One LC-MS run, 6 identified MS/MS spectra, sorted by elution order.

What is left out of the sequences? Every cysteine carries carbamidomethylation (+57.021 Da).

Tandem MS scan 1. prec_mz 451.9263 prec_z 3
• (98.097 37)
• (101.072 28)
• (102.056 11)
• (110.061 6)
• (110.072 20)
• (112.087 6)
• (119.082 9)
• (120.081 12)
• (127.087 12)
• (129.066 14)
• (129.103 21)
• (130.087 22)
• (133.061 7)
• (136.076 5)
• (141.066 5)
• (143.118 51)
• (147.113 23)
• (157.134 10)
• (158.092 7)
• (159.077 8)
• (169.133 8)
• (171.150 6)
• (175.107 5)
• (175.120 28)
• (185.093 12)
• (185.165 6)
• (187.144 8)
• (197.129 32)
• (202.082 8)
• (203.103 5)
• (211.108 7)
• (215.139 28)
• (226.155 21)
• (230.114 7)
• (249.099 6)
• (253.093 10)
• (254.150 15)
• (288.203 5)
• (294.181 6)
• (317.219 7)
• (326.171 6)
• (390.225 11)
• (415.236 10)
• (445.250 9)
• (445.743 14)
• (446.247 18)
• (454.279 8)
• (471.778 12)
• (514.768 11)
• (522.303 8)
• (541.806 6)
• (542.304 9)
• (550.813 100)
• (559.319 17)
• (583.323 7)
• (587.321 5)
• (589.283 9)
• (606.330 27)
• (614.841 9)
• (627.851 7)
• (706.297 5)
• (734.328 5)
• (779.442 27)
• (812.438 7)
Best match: VTPNLNRSLSPR
How sure: high, 90%
Formula: C57H100N20O18
Theoretical neutral mass: 1352.7524 Da
Matched intensity: 14%
Backbone bonds with an ion: 6 of 11
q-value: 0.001
Order not fixed by the main ion series: T2-N4, N6-R7, S8-S10
Peak labels:
112.087  imm(R-NH3)
158.092  y1-NH3+
175.120  y1+
415.236  y7++
446.247  precursor-NH3+++
454.279  y4-H2O+
471.778  y8++
541.806  b10++
559.319  y5+
627.851  y11++
812.438  y7-NH3+

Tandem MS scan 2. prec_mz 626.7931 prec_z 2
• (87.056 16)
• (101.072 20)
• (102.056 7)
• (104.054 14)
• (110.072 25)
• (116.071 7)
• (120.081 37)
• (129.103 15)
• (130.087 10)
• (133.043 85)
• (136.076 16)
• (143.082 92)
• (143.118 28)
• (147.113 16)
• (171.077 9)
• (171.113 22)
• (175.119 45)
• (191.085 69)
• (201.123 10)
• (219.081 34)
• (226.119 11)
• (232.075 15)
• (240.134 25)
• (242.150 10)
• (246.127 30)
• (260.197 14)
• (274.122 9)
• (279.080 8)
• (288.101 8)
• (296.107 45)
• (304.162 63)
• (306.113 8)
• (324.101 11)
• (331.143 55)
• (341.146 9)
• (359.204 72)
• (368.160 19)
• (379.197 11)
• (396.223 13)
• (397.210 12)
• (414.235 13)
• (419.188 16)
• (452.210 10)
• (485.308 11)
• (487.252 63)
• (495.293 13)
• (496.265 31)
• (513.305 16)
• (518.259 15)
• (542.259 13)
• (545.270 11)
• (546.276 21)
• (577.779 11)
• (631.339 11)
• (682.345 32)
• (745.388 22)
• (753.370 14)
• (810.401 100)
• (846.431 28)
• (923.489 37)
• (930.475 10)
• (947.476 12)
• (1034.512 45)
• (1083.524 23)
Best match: SMSTTNLVDER
How sure: high, 90%
Formula: C49H85N15O21S
Theoretical neutral mass: 1251.5765 Da
Matched intensity: 26%
Backbone bonds with an ion: 9 of 10
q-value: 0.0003
Order not fixed by the main ion series: S1-M2
Peak labels:
87.056  imm(N)
102.056  imm(E)
104.054  imm(M)
175.119  y1+
191.085  a2+
219.081  b2+
288.101  b3-H2O+
304.162  y2+
306.113  b3+
419.188  y3+
518.259  y4+
631.339  y5+
745.388  y6+
846.431  y7+
947.476  y8+
1034.512  y9+
Apparently also in the isolation window: VACIGAWHPSR [z=2] - b2+ 171.113, b3+ 331.143, y3+ 359.204, y4+ 496.265, y5+ 682.345, y7+ 810.401, y8+ 923.489, y9+ 1083.524

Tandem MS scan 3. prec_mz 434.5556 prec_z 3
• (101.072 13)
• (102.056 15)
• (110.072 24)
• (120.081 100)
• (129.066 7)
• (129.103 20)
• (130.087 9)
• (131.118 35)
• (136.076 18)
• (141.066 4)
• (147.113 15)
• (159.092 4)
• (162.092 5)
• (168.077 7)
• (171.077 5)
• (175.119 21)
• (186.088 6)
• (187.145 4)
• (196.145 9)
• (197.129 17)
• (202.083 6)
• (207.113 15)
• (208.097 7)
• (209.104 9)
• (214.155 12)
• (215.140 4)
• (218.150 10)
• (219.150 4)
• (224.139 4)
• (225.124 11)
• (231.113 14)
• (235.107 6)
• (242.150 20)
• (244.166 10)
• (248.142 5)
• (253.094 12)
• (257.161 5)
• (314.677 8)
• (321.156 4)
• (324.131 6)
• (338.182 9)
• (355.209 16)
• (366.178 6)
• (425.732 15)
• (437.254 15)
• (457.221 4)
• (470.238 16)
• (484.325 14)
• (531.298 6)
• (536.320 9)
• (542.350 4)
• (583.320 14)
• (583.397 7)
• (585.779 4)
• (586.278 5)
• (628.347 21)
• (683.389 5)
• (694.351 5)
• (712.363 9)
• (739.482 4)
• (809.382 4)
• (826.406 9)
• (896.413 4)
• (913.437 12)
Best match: LQFSNELDHAK
How sure: very high, 99%
Formula: C57H88N16O19
Theoretical neutral mass: 1300.6412 Da
Matched intensity: 58%
Backbone bonds with an ion: 9 of 10
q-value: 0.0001
Order not fixed by the main ion series: L1-Q2
Peak labels:
101.072  imm(Q)
102.056  imm(E)
110.072  imm(H)
120.081  imm(F)
129.103  y1-H2O+
130.087  y1-NH3+
147.113  y1+
202.083  internal SN
207.113  internal FS-CO
209.104  internal HA
214.155  a2+
218.150  y2+
224.139  b2-H2O+
225.124  b2-NH3+
235.107  internal FS
242.150  b2+
253.094  internal DH
324.131  internal DHA
338.182  y3-NH3+
355.209  y3+
366.178  internal LDH
457.221  y8++
470.238  y4+
583.320  y5+
585.779  y10-H2O++
586.278  y10-NH3++
694.351  y6-H2O+
712.363  y6+
809.382  y7-NH3+
826.406  y7+
896.413  y8-NH3+
913.437  y8+

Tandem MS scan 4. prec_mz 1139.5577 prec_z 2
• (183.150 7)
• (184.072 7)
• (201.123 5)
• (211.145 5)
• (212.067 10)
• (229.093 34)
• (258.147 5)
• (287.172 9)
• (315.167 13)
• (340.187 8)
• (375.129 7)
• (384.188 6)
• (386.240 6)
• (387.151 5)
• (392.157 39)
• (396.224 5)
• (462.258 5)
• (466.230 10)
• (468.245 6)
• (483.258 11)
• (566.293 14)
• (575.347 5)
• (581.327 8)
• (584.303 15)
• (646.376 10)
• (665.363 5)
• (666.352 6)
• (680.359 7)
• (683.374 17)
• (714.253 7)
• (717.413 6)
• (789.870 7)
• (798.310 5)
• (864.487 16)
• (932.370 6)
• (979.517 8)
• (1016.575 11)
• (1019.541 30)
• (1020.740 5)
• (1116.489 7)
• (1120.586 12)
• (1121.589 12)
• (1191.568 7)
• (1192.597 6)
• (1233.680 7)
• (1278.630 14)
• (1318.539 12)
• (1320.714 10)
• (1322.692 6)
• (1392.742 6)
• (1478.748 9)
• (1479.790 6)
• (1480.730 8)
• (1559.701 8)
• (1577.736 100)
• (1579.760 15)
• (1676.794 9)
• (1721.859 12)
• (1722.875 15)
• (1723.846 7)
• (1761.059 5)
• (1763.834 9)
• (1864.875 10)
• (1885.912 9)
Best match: GTGVVTSVPSDSPDDFAALSDLK
How sure: very high, 99%
Formula: C98H156N24O38
Theoretical neutral mass: 2277.1012 Da
Matched intensity: 40%
Backbone bonds with an ion: 13 of 22
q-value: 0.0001
Order not fixed by the main ion series: G1-V4, P9-D11, P13-D14, S20-K23
Peak labels:
258.147  internal TGV
287.172  a4+
315.167  b4+
387.151  internal PSDS
396.224  b5-H2O+
462.258  y4+
575.347  y5+
584.303  b7-H2O+
646.376  y6+
683.374  b8-H2O+
717.413  y7+
864.487  y8+
979.517  y9+
1191.568  y11+
1278.630  y12+
1559.701  y15-H2O+
1577.736  y15+
1676.794  y16+
1763.834  y17+
1864.875  y18+
1885.912  b20-H2O+

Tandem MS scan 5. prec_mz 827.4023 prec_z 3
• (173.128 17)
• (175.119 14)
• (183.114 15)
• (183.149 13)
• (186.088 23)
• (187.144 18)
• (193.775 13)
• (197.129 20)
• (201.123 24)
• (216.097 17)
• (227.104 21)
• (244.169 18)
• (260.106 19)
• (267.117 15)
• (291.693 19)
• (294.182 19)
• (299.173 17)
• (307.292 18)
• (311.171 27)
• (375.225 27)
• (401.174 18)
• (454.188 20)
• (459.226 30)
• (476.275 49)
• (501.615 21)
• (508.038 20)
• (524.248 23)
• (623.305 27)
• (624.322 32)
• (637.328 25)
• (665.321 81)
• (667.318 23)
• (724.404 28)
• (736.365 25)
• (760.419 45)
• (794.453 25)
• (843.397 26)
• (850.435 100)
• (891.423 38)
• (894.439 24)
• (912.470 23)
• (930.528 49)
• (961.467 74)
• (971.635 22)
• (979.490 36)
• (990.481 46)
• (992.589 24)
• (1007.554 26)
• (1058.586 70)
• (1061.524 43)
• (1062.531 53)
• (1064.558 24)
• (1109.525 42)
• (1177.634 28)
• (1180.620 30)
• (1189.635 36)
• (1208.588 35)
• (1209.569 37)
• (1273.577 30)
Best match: GELDHLPEVAFYMQGGIDDVFK
How sure: high, 90%
Formula: C113H166N26O35S
Theoretical neutral mass: 2479.1730 Da
Matched intensity: 34%
Backbone bonds with an ion: 10 of 21
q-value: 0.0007
Order not fixed by the main ion series: G1-L6, P7-E8, M13-Q14, G15-I17, F21-K22
Peak labels:
197.129  y3++
294.182  y2+
623.305  y5+
637.328  a6+
665.321  b6+
850.435  y8+
891.423  b8+
961.467  y9-NH3+
990.481  b9+
1061.524  b10+
1062.531  b10+ isotope
1109.525  y10+
1208.588  b11+

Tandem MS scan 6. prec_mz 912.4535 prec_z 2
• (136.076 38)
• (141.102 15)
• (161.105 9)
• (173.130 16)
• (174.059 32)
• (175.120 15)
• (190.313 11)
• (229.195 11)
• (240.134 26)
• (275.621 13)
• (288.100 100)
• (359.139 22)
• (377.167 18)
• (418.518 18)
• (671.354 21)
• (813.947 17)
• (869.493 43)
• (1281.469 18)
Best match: (+42.01)-MNAPAAFESFLLLDDK
How sure: high, 90%
Formula: C83H126N18O26S
Theoretical neutral mass: 1822.8811 Da
Matched intensity: 45%
Backbone bonds with an ion: 4 of 15
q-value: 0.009
Order not fixed by the main ion series: P4-L13, D14-K16
Peak labels:
174.059  b1+
240.134  internal APA
288.100  b2+
359.139  b3+
377.167  y3+

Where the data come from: Cleaved with trypsin. Precursors were fragmented using HCD.